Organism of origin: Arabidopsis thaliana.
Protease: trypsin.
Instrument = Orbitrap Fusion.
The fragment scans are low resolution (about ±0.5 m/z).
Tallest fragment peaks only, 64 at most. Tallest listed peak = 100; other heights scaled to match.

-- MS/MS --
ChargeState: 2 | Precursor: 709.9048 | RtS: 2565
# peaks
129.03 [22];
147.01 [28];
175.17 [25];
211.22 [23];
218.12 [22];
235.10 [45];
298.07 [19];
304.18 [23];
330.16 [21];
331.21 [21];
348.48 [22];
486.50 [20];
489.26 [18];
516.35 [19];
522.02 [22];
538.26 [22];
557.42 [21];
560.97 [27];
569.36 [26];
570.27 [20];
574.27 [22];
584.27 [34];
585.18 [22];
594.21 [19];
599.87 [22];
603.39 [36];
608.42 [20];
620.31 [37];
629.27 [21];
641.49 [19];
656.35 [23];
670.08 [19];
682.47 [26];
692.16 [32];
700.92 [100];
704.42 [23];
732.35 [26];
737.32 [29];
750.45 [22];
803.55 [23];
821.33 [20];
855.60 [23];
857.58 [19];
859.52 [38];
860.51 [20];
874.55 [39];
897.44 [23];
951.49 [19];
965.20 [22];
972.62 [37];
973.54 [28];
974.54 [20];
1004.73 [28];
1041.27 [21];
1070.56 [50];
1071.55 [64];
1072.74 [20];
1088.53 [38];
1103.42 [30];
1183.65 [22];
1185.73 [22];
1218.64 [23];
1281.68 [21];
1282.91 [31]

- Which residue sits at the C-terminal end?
  Residue: lysine (K).

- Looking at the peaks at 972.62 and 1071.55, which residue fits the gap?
  That is a gap of 98.93, so it matches valine (V) (residue mass 99.07).

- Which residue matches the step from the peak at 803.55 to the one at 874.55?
  Taking the difference yields 71.00, in agreement with alanine (A), residue mass 71.04.

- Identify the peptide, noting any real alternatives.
  HPIVINEAVDLAK - 0.99

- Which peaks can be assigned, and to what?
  {"y1-H2O": 129.03, "y1": 147.01, "y2": 218.12, "b2": 235.10, "b3-H2O": 330.16, "y12++": 641.49, "b6-H2O": 656.35, "parent-H2O++": 700.92, "b7": 803.55, "b8-NH3": 857.58, "y8": 859.52, "y8 isotope": 860.51, "b8": 874.55, "y9": 972.62, "b10-H2O": 1070.56, "y10": 1071.55, "y10 isotope": 1072.74, "b10": 1088.53, "b11-H2O": 1183.65, "y12": 1281.68}

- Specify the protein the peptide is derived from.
  NusB/RsmB/TIM44 domain-containing protein (At4g26370, A0A654FSY8), residues 250 to 262 (shared; other genes: 2).

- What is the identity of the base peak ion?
  The identity of the m/z 700.92 peak is parent-H2O++: the whole peptide after loss of water.